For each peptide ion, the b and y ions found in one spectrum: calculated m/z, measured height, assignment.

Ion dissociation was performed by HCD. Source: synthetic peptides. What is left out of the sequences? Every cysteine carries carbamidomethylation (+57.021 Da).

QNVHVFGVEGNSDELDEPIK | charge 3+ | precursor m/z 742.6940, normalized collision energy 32
147.1128[35.6] y1
243.1088[8.1] b2
260.1969[9.9] y2
342.1772[8.8] b3
357.2496[100.0] y3
391.7008[12.3] b7++
441.2350[9.2] b8++
479.2361[26.5] b4
486.2922[37.2] y4
505.7563[6.7] b9++
534.2671[8.9] b10++
578.3045[24.9] b5
601.3192[49.2] y5
714.4033[55.6] y6
725.3729[26.7] b6
782.3944[53.8] b7
843.4458[54.7] y7
881.4628[43.1] b8
958.4728[62.7] y8
1010.5054[19.3] b9
1045.5048[49.4] y9
1049.5081[4.2] y19++
1067.5269[11.4] b10
1159.5477[15.7] y10
1181.5698[5.9] b11
1216.5692[30.6] y11
1345.6118[14.1] y12

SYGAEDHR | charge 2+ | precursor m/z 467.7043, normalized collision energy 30
175.1190[19.9] y1
251.1026[13.9] b2
308.1241[6.1] b3
312.1779[50.4] y2
342.6566[7.6] y6++
424.1883[7.4] y7++
556.2474[6.5] y4
627.2845[5.7] y5
684.3060[100.0] y6

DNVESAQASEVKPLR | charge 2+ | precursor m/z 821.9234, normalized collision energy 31
175.1190[31.7] y1
230.0771[100.0] b2
329.1456[28.3] b3
385.2558[62.4] y3
458.1881[13.5] b4
513.3508[25.8] y4
514.2984[3.7] y9++
545.2202[7.1] b5
549.8170[4.3] y10++
593.3329[14.8] y11++
612.4191[18.1] y5
616.2573[8.6] b6
657.8542[16.5] y12++
707.3884[19.7] y13++
741.4617[13.6] y6
744.3159[5.9] b7
764.4099[8.9] y14++
815.3530[10.2] b8
828.4938[53.1] y7
899.5309[66.8] y8
902.3850[2.3] b9
1027.5895[55.6] y9
1098.6266[43.8] y10
1130.4960[3.0] b11
1185.6586[85.7] y11
1314.7012[60.0] y12
1413.7697[5.5] y13

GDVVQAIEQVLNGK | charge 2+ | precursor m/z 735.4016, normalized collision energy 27
147.1128[2.9] y1
173.0557[1.3] b2
204.1343[21.4] y2
272.1241[96.8] b3
318.1772[48.6] y3
371.1925[40.9] b4
431.2613[30.9] y4
450.7611[0.7] y8++
499.2511[14.0] b5
530.3297[16.4] y5
550.3090[14.3] y10++
570.2882[30.2] b6
599.8431[12.4] y11++
649.3774[0.8] y12++
658.3882[20.8] y6
683.3723[17.8] b7
787.4308[63.9] y7
812.4149[6.8] b8
900.5149[66.7] y8
940.4734[5.4] b9
971.5520[100.0] y9
1039.5419[14.0] b10
1099.6106[84.4] y10
1152.6259[7.0] b11
1198.6790[14.2] y11
1266.6688[1.6] b12
1323.6903[0.9] b13

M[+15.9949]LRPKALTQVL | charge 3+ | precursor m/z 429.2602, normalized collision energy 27
132.1019[100.0] y1
231.1703[16.1] y2
261.1267[2.5] b2
413.7520[8.7] b7++
417.2278[13.0] b3
464.2758[18.5] b8++
513.3269[9.0] y9++
528.3051[67.6] b9++
577.8394[34.2] b10++
642.3755[6.4] b5
713.4127[3.8] b6
826.4968[6.8] b7
927.5444[3.9] b8

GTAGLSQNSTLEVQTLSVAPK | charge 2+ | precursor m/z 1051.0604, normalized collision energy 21
244.1656[61.2] y2
315.2027[100.0] y3
400.2191[24.1] b5
414.2711[14.1] y4
487.2511[12.7] b6
501.3031[56.0] y5
614.3872[10.5] y6
615.3097[17.0] b7
715.4349[21.5] y7
729.3526[17.9] b8
816.3846[10.3] b9
843.4935[55.4] y8
851.4545[22.8] y16++
907.9965[14.5] y17++
917.4323[8.6] b10
936.5073[20.9] y18++
942.5618[29.4] y9
972.0258[40.9] y19++
1030.5164[18.4] b11
1071.6045[62.7] y10
1159.5590[13.4] b12
1184.6885[29.6] y11
1258.6273[21.0] b13
1285.7362[30.5] y12
1372.7682[46.1] y13
1386.6859[10.1] b14
1486.8112[39.9] y14
1600.8177[20.0] b16
1614.8698[28.1] y15
1701.9017[38.6] y16
1786.9181[22.2] b18
1857.9552[22.2] b19

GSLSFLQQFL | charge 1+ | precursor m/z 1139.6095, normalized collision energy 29
132.1019[28.3] y1
279.1703[97.7] y2
345.1768[38.4] b4
407.2289[53.3] y3
492.2453[79.6] b5
535.2875[45.8] y4
605.3293[88.1] b6
648.3715[27.2] y5
733.3879[84.6] b7
861.4465[91.7] b8
1008.5149[100.0] b9

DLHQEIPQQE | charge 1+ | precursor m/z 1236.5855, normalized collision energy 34
148.0604[0.3] y1
276.1190[4.7] y2
366.1772[34.8] b3
404.1776[0.6] y3
494.2358[28.0] b4
501.2303[18.0] y4
614.3144[4.1] y5
623.2784[100.0] b5
736.3624[40.6] b6
833.4152[0.9] b7
961.4738[0.7] b8
1008.4745[1.3] y8
1089.5323[1.2] b9

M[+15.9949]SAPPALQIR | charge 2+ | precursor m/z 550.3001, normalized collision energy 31
175.1190[2.9] y1
235.0747[42.5] b2
288.2030[1.0] y2
306.1118[23.9] b3
349.2214[6.8] y6++
397.7478[43.4] y7++
416.2616[3.3] y3
529.3456[2.1] y4
600.3828[2.0] y5
697.4355[25.0] y6
794.4883[100.0] y7
865.5254[12.0] y8
952.5574[4.5] y9

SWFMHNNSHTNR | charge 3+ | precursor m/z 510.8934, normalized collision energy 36
175.1190[100.0] y1
274.1186[53.4] b2
390.2096[31.1] y3
490.2263[71.0] y8++
527.2685[36.8] y4
555.7465[16.7] y9++
614.3005[22.5] y5
629.2807[21.1] y10++
728.3434[39.4] y6
842.3864[88.8] y7
979.4453[27.6] y8

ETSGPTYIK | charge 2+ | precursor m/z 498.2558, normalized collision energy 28
147.1128[42.0] y1
231.0975[11.9] b2
260.1969[20.5] y2
311.1840[44.9] y5++
339.6947[9.8] y6++
383.2107[15.0] y7++
423.2602[20.7] y3
433.7346[2.9] y8++
524.3079[14.8] y4
621.3607[70.3] y5
678.3821[65.0] y6
736.3148[0.7] b7
765.4141[100.0] y7
866.4618[7.8] y8

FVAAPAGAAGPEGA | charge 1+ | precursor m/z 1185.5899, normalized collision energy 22
373.1718[4.9] y4
389.2183[2.7] b4
430.1932[6.4] y5
501.2303[7.5] y6
557.3082[3.2] b6
572.2675[7.0] y7
614.3297[6.3] b7
629.2889[17.6] y8
685.3668[35.7] b8
756.4039[48.6] b9
797.3788[100.0] y10
813.4254[42.3] b10
868.4159[30.1] y11
939.4531[16.7] y12
1039.5208[16.1] b12
1096.5422[12.4] b13